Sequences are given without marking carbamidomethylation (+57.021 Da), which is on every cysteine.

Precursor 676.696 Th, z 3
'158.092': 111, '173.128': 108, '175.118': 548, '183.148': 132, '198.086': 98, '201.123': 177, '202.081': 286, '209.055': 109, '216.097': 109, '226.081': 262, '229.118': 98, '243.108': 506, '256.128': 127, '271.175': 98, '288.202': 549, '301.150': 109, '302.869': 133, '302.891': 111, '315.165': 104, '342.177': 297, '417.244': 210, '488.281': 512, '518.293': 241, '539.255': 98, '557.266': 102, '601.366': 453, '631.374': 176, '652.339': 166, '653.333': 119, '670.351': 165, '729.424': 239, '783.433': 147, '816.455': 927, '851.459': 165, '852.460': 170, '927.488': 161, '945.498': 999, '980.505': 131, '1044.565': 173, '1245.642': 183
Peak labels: y8 at 945.498; y7 at 816.455; y2 at 288.202; y1 at 175.118; y4 at 488.281; b2 at 243.108; y5 at 601.366; b3 at 342.177; int(SN) at 202.081; b2-NH3 at 226.081; y6 at 729.424; y3 at 417.244; y11 at 1245.642; int(SL) at 201.123; y9 at 1044.565; b8-H2O at 852.460; b6-H2O at 652.339; b6 at 670.351; y8-H2O at 927.488; b7 at 783.433; y1-NH3 at 158.092; int(QS) at 216.097; int(SNV) at 301.150; int(SL-CO) at 173.128; int(VQS) at 315.165; b5 at 557.266; y2-NH3 at 271.175; b5-H2O at 539.255; int(VE) at 229.118; int(QS-H2O) at 198.086
Putative peptide: NQVQSLISNVESQLAEIR 0.99
Modifications: none; Chemical formula: C85H146N26O31; Intensity explained: 85%; Order not shown by the fragments: N1-Q2, Q4-S5, S8-N9

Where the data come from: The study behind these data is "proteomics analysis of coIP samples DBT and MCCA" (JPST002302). Sample source (organism): Mus musculus. Co-immunoprecipitation proteomics from mouse hearts to examine interaction partners of BCKDH complex component DBT and of MCCA in wild type versus mitolnc-deficient mice. Specific antibody pull-downs are compared with IgG control pull-downs, with three biological replicates per group, each analysed as several runs. Recorded for this sample: genotype: wild type; treatment: anti-MCCA antibody pull-down. Proteins were subjected to digestion with trypsin. Which instrument and fragmentation? Q Exactive and HCD.